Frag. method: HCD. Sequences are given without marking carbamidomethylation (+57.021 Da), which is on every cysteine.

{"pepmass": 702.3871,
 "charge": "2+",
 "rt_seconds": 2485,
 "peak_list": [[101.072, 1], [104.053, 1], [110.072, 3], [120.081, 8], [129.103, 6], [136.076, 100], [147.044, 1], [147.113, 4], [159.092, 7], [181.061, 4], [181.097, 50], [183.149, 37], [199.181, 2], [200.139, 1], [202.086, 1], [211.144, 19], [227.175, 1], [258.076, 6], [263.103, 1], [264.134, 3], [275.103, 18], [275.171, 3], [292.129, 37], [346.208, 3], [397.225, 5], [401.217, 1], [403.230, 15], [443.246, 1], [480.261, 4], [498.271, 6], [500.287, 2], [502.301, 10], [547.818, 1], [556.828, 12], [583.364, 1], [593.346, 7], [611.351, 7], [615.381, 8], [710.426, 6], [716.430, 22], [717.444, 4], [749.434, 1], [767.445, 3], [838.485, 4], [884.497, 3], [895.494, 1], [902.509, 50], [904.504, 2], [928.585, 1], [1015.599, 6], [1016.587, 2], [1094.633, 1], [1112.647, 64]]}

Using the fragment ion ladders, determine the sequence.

The precursor's neutral mass is 1402.760 Da, given m/z 702.3871 and charge 2+.

y ladder, starting at 19.018 for water plus a proton, read from the C-terminus:
y1 147.113: +128.095 = K
y? 275.171: +128.058 = a gap that could be Q, or A + G
y? 346.208: +71.037 = A
y? 403.230: +57.022 = G
y? 502.301: +99.071 = V
y? 615.381: +113.080 = L/I
y? 716.430: +101.049 = T
y? 902.509: +186.079 = W
y? 1015.599: +113.090 = L/I
y? 1112.647: +97.048 = P
Difference between MH+ and the last y ion: 291.12 = a gap that could be Q + Y

Together the steps give <gap 291.12>PLWTLVGA<gap 128.058>K, with each open stretch written as its mass. L is written for L/I.

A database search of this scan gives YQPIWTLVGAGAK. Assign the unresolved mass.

Gap 291.12 -> YQ (291.122)
Gap 128.058 -> GA (128.059)
The whole peptide comes to 1402.761 Da, against 1402.760 measured.

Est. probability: 99%
Fragment assignments: [(101.072, "imm Q"), (129.103, "y1-H2O"), (136.076, "imm Y"), (147.113, "y1"), (159.092, "imm W"), (183.149, "int. PI-CO"), (200.139, "y2-H2O"), (211.144, "int. PI"), (264.134, "a2"), (275.103, "b2-NH3"), (275.171, "y3"), (292.129, "b2"), (346.208, "y4"), (397.225, "int. PIW"), (401.217, "int. IWT"), (403.230, "y5"), (443.246, "y9-NH3(2+)"), (498.271, "int. PIWT"), (500.287, "int. WTLV"), (502.301, "y6"), (547.818, "y11-H2O(2+)"), (556.828, "y11(2+)"), (611.351, "int. PIWTL"), (615.381, "y7"), (710.426, "int. PIWTLV"), (716.430, "y8"), (884.497, "y9-H2O"), (902.509, "y9"), (1015.599, "y10"), (1094.633, "y11-H2O"), (1112.647, "y11")]